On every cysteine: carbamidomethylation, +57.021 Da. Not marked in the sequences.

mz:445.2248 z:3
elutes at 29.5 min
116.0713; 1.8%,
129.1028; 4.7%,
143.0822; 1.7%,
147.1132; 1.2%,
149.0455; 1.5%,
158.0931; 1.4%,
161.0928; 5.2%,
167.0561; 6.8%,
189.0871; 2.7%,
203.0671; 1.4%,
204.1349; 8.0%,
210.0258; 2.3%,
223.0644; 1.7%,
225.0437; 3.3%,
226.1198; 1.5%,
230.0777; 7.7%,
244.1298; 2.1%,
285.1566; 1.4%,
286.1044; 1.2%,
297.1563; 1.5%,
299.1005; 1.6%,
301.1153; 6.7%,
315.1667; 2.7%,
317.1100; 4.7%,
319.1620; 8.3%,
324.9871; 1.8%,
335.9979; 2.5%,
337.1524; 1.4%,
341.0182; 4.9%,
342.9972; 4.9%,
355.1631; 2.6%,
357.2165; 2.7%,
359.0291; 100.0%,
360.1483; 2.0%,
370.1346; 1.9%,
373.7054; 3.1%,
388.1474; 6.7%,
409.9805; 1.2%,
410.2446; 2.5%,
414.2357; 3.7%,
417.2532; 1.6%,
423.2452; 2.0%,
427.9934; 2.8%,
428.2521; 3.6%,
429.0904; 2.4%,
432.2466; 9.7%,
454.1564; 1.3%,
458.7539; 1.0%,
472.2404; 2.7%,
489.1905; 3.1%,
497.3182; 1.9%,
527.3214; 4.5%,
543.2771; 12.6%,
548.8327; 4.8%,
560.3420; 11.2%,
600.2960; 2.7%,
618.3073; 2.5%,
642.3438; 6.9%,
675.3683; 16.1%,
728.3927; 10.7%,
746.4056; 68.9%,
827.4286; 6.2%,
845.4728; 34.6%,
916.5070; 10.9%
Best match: TSDNAVADKIDGK (prob. 0.99)
Calculated mass: 1332.6521 Da; Precursor error: +0.3 ppm; Share of listed intensity explained: 55%; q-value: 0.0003; Protein match: Flagellar associated protein (CHLRE_02g081050v5, A0A2K3E0J7); Position in protein: 165-177
Fragment annotation:
m/z 129.1028: y1-H2O
m/z 147.1132: y1
m/z 161.0928: a2
m/z 189.0871: b2
m/z 203.0671: internal SD
m/z 204.1349: y2
m/z 230.0777: internal DN
m/z 244.1298: internal DK
m/z 285.1566: internal NAV
m/z 286.1044: b3-H2O
m/z 299.1005: internal SDN-H2O
m/z 301.1153: internal DNA
m/z 315.1667: internal ADK
m/z 317.1100: internal SDN
m/z 319.1620: y3
m/z 357.2165: internal DKI
m/z 373.7054: y7^2
m/z 388.1474: internal SDNA
m/z 414.2357: y4-H2O
m/z 423.2452: y8^2
m/z 428.2521: internal ADKI
m/z 432.2466: y4
m/z 472.2404: internal DKID
m/z 489.1905: b5
m/z 560.3420: y5
m/z 675.3683: y6
m/z 728.3927: y7-H2O
m/z 746.4056: y7
m/z 845.4728: y8
m/z 916.5070: y9

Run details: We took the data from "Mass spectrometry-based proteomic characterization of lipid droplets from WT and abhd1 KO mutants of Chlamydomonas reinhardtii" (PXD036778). The biological material was derived from Chlamydomonas reinhardtii. Lipid droplets were isolated from nitrogen-starved Chlamydomonas reinhardtii wild type and two abhd1 insertional knockout mutants. Label-free proteomics compares the LD protein composition between the mutants and wild type, with three replicates each. Conditions of this sample: material: isolated lipid droplets; treatment: nitrogen starvation; genotype: abhd1-2 knockout. The proteins underwent trypsin digestion. The mass spectrometer used for acquisition was Q Exactive HF.